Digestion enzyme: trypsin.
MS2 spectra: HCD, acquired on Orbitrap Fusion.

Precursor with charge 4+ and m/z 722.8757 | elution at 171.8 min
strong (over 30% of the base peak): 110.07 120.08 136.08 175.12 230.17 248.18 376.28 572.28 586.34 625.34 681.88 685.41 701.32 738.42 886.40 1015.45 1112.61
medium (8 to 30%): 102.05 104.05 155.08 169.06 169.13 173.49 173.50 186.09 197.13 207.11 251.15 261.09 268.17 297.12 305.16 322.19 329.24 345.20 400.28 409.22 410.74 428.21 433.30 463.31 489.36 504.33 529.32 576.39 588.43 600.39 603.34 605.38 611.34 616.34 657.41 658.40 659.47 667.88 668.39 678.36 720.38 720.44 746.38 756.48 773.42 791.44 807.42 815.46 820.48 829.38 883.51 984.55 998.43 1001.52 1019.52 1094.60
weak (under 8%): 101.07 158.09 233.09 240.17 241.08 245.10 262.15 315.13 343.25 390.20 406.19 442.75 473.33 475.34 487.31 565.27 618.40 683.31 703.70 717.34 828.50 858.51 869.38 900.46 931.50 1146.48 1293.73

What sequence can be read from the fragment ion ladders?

Converting the precursor at m/z 722.8757 (4+) to neutral mass gives 2887.474 Da.

The y ions, taken from the C-terminus, build up from water plus a proton (19.018):
y1 175.12: +156.10 = R
y2 322.19: +147.07 = F
y3 409.22: +87.03 = S
y4 572.28: +163.06 = Y
y5 701.32: +129.04 = E
y6 829.38: +128.06 = Q
y7 886.40: +57.02 = G
y8 1015.45: +129.05 = E
y9 1146.48: +131.03 = M
Gap from the last y ion to MH+: 1742.00 = residues left unassigned

From a start of one proton (1.007), the b ions read from the N-terminal end:
b1 329.24: +328.23 = V with the terminal +229.16
b2 400.28: +71.04 = A
b3 529.32: +129.04 = E
b4 586.34: +57.02 = G
b5 685.41: +99.07 = V
b7 883.51: +198.10 = a gap that could be P + T
b8 984.55: +101.04 = T
b9 1112.61: +128.06 = Q

Given the precursor mass, the b ion at 1112.61 and the y ion at 1146.48 break bonds that are 630.40 apart: residues left unassigned

The steps fix [+229.1629]-VAEGV<gap 198.10>TQ<gap 630.40>MEGQEYSFR, where a mass stands for residues that they leave open.

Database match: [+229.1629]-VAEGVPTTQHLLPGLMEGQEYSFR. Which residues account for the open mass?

- PT: calculated 198.100, observed 198.10
- HLLPGL: calculated 630.385, observed 630.40
The whole peptide comes to 2887.474 Da, against 2887.474 measured.

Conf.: 0.99
Interpreted peaks: 101.07 (Q immonium), 102.05 (E immonium), 104.05 (M immonium), 110.07 (H immonium), 120.08 (F immonium), 136.08 (Y immonium), 155.08 (int. PG), 158.09 (y1-NH3), 169.13 (int. VP-CO), 175.12 (y1), 186.09 (int. GQ), 197.13 (int. VP), 230.17 (whole tag), 233.09 (int. ME-CO), 251.15 (int. HL), 261.09 (int. ME), 268.17 (int. LPG), 297.12 (int. EGQ-H2O), 305.16 (y2-NH3), 315.13 (int. EGQ), 322.19 (y2), 329.24 (b1), 400.28 (b2), 406.19 (y6-H2O^2+), 409.22 (y3), 428.21 (int. PTTQ), 529.32 (b3), 565.27 (int. PTTQH), 572.28 (y4), 586.34 (b4), 616.34 (b10-H2O^2+), 625.34 (b10^2+), 657.41 (a5), 678.36 (int. PTTQHL), 681.88 (b11^2+), 683.31 (y5-H2O), 685.41 (b5), 701.32 (y5), 738.42 (b12^2+), 815.46 (b14^2+), 829.38 (y6), 869.38 (y7-NH3), 883.51 (b7), 886.40 (y7), 984.55 (b8), 998.43 (y8-NH3), 1015.45 (y8), 1112.61 (b9), 1146.48 (y9)
Likely also present: [+229.1629]-DLTVDSASPVYQAVIK[+229.1629], 3+, precursor 722.08. Ions: 376.28 (y1), 489.36 (y2), 588.43 (y3), 659.47 (y4), 773.42 (b5), 931.50 (b7)